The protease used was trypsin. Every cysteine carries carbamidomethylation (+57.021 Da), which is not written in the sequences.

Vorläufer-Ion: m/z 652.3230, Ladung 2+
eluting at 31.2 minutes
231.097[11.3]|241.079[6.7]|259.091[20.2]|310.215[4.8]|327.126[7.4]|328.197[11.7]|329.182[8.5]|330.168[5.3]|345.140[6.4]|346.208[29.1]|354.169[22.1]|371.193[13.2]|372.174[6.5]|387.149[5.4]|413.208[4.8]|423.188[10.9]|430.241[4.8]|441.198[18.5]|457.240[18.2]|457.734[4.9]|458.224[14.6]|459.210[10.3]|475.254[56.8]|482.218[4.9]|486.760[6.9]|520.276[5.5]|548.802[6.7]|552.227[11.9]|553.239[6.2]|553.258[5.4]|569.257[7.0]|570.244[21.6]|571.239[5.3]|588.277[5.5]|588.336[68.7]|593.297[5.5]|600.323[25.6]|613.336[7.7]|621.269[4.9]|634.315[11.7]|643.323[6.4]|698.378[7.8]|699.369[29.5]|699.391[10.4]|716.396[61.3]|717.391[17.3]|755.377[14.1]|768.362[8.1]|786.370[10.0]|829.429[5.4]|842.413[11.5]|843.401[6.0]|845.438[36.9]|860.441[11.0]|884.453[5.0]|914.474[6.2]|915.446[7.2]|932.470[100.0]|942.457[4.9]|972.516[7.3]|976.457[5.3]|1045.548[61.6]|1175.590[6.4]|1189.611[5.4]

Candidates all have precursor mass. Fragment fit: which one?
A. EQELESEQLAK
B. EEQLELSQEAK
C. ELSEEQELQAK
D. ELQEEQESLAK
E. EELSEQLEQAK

E, EELSEQLEQAK.

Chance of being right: 0.99
Ion assignments: a(2) = 231.097 | b(2)-H2O = 241.079 | b(2) = 259.091 | y(3)-H2O = 328.197 | y(3)-NH3 = 329.182 | ELS internal = 330.168 | SEQ internal = 345.140 | y(3) = 346.208 | b(3)-H2O = 354.169 | EQL internal = 371.193 | b(3) = 372.174 | b(4)-H2O = 441.198 | y(4)-H2O = 457.240 | y(8)-H2O++ = 457.734 | y(4)-NH3 = 458.224 | b(4) = 459.210 | y(4) = 475.254 | b(5)-H2O = 570.244 | y(5) = 588.336 | prec-H2O++ = 643.323 | y(6)-H2O = 698.378 | y(6)-NH3 = 699.369 | y(6) = 716.396 | y(7) = 845.438 | y(8)-NH3 = 915.446 | y(8) = 932.470 | y(9) = 1045.548